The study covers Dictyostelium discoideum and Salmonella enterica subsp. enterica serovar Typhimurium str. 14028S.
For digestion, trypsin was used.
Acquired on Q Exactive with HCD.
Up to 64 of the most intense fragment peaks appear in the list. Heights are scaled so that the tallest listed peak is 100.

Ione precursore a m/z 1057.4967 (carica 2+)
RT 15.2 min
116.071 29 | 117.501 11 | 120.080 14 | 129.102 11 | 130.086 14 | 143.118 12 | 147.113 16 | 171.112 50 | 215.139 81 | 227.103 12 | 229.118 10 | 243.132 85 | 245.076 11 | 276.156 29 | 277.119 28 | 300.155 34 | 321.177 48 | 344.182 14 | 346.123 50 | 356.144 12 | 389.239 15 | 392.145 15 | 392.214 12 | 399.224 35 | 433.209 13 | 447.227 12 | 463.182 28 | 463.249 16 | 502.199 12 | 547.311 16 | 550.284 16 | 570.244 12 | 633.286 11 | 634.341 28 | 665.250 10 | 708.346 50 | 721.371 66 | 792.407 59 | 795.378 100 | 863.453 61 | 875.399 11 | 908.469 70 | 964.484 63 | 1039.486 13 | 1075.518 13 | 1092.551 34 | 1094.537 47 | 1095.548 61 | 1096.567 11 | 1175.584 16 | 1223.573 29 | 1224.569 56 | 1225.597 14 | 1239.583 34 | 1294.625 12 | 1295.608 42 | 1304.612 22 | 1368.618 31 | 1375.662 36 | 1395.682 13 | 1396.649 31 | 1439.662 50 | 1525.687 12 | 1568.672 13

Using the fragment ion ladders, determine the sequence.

The 2+ precursor at m/z 1057.4967 corresponds to a neutral mass of 2112.979 Da.

y series from the C-terminal end, starting value H2O + H+ (19.018):
y1 147.113: +128.095 = K
y2 276.156: +129.043 = E
y3 389.239: +113.083 = L/I
y5 547.311: +158.072 = possibly A + S, or G + T (order not shown)
y6 634.341: +87.030 = S
y7 721.371: +87.030 = S
y8 792.407: +71.036 = A
y9 863.453: +71.046 = A
y10 964.484: +101.031 = T
y11 1092.551: +128.067 = Q
y12 1239.583: +147.032 = M(+15.99)
y13 1368.618: +129.035 = E
y14 1439.662: +71.044 = A
Delta (MH+ - last y): 674.32 = a gap that this step does not resolve

b ladder (N-terminus first), start = proton (1.007):
b2 171.112: +170.105 = possibly A + V, or G + L/I (order not shown)
b4 399.224: +228.112 = possibly D + L/I, or E + V, or M + P (order not shown)
b 875.399: +476.175 = a gap that this step does not resolve

Across the two ladders, b 399.224 to the complement of y 1439.662: 276.11 = possibly E + F (order not shown)

These steps get as far as {170.105}{228.112}{276.11}AEM(+15.99)QTAASS{158.072}LEK, leaving the gaps open. Read L as L or I.

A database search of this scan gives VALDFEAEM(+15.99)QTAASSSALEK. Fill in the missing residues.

Gap 170.105 -> VA (170.106)
Gap 228.112 -> LD (228.111)
Gap 276.11 -> FE (276.111)
Gap 158.072 -> SA (158.069)
Whole peptide: calculated 2112.989 Da, measured 2112.979.

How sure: 99%
What each peak is: F immonium = 120.080, y1-H2O = 129.102, y1-NH3 = 130.086, a2 = 143.118, y1 = 147.113, b2 = 171.112, y2 = 276.156, int ALD = 300.155, y3 = 389.239, int DFE = 392.145, b4 = 399.224, int DFEA = 463.182, y5 = 547.311, y6 = 634.341, y7 = 721.371, y8 = 792.407, y9 = 863.453, b8 = 875.399, y10 = 964.484, y11-NH3 = 1075.518, y11 = 1092.551, y12-CH4SO = 1175.584, y12 = 1239.583, y13 = 1368.618, y14-CH4SO = 1375.662, y14 = 1439.662